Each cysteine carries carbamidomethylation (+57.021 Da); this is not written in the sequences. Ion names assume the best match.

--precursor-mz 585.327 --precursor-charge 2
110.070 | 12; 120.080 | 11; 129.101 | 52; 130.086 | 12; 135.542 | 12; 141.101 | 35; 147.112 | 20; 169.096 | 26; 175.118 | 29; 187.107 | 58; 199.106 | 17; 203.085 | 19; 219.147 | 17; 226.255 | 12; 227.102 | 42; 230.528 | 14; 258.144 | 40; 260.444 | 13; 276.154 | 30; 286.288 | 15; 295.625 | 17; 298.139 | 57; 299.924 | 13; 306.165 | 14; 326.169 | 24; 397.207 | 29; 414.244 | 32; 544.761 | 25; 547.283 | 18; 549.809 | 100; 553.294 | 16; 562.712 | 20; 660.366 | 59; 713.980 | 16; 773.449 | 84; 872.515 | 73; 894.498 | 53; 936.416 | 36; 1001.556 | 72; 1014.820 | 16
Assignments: 147.112 [y1], 276.154 [y2], 547.283 [y4], 660.366 [y5], 773.449 [y6], 872.515 [y7], 1001.556 [y8], 549.809 [y9^2], 169.096 [b2], 298.139 [b3], 397.207 [b4], 894.498 [b8], 129.101 [y1-H2O], 130.086 [y1-NH3], 258.144 [y2-H2O], 141.101 [a2], 199.106 [internal PE-CO], 227.102 [internal PE], 326.169 [internal PEV]
Peptide: APEVILRN[Deamidated]EK 0.99
Mods: deamidation on N8
Calculated mass: 1168.6452 Da
Bond coverage: 8 of 9
Organism: Flavobacterium johnsoniae
Precursor neutral mass: 1168.639 Da

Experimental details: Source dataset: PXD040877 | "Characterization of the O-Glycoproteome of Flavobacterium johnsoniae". Material from Flavobacterium johnsoniae UW101 was analysed. Sample details: strain: UW101; material: soluble fraction; extract: SDS-PAGE gel bands, trypsin digest. Proteins were cut into peptides with trypsin. The measurements were made on Orbitrap Fusion Lumos.